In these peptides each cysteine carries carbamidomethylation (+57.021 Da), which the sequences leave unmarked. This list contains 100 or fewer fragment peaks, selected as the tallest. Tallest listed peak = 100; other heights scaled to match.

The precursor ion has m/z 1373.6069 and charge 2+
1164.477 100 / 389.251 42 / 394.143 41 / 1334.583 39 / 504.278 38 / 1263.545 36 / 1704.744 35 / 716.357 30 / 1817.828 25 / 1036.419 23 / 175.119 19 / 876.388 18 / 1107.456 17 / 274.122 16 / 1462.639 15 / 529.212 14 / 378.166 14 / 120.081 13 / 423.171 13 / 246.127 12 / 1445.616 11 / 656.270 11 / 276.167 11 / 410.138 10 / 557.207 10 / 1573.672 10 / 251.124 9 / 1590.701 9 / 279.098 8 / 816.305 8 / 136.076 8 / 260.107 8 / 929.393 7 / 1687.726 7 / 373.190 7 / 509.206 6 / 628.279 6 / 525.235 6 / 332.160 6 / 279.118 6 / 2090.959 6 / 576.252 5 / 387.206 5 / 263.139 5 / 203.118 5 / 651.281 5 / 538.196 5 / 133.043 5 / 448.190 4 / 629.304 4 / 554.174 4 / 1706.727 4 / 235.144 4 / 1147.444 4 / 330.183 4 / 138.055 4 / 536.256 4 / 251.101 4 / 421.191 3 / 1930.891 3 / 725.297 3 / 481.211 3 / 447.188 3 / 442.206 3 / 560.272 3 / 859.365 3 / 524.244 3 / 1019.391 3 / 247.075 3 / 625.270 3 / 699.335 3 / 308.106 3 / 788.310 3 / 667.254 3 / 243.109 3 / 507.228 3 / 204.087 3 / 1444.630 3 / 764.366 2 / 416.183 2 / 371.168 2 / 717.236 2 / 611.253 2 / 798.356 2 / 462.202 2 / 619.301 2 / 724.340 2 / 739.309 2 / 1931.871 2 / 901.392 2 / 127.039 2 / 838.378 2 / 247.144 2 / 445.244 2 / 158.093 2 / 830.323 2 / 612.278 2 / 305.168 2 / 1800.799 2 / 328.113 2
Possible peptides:
- FMDYVCIINQQAVGACCPDDLTR (very strong)
Molecular formula: C115H180N32O38S4; Calculated monoisotopic mass: 2745.2019 Da; Precursor mass error: -1.0 ppm; Explained intensity: 86%; Cleavages seen: 21 of 22; Protein: Phenoloxidase-activating factor 2 (LOC118278218, A0A9R0ERK7); Observed mass: 2745.199 Da
Peak labels: 120.081 is imm. F, 133.043 is imm. C(cam), 136.076 is imm. Y, 158.093 is y1-NH3, 175.119 is y1, 235.144 is YV-CO internal, 243.109 is NQ internal, 246.127 is CI-CO internal, 247.075 is MD internal, 251.101 is DY-CO internal, 251.124 is a2, 260.107 is VC internal, 263.139 is YV internal, 274.122 is CI internal, 276.167 is y2, 279.098 is DY internal, 279.118 is b2, 328.113 is PDD internal, 371.168 is NQQ internal, 373.190 is VCI internal, 378.166 is DYV internal, 387.206 is CII internal, 389.251 is y3, 394.143 is b3, 410.138 is MDY internal, 423.171 is YVC internal, 442.206 is NQQA internal, 504.278 is y4, 509.206 is MDYV internal, 529.212 is a4, 536.256 is YVCI internal, 538.196 is DYVC internal, 557.207 is b4, 619.301 is y5, 628.279 is a5, 656.270 is b5, 699.335 is y6-NH3, 716.357 is y6, 788.310 is a6, 816.305 is b6, 859.365 is y7-NH3, 876.388 is y7, 901.392 is a7, 929.393 is b7, 1019.391 is y8-NH3, 1036.419 is y8, 1107.456 is y9, 1147.444 is y10-NH3, 1164.477 is y10, 1263.545 is y11, 1334.583 is y12, 1444.630 is y13-H2O, 1445.616 is y13-NH3, 1462.639 is y13, 1573.672 is y14-NH3, 1590.701 is y14, 1687.726 is y15-NH3, 1704.744 is y15, 1800.799 is y16-NH3, 1817.828 is y16, 2090.959 is y18

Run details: The study's record names Spodoptera frugiperda and Trichoplusia ni. Sample conditions: strain: Sf21; material: cells; extract: tryptic peptides, high pH reversed-phase prefractionated; method: MaxQuant Andromeda peak list, HCD FTMS. For digestion, trypsin was used. Fragment m/z values are singly charged equivalents where a charge could be assigned, and as recorded otherwise.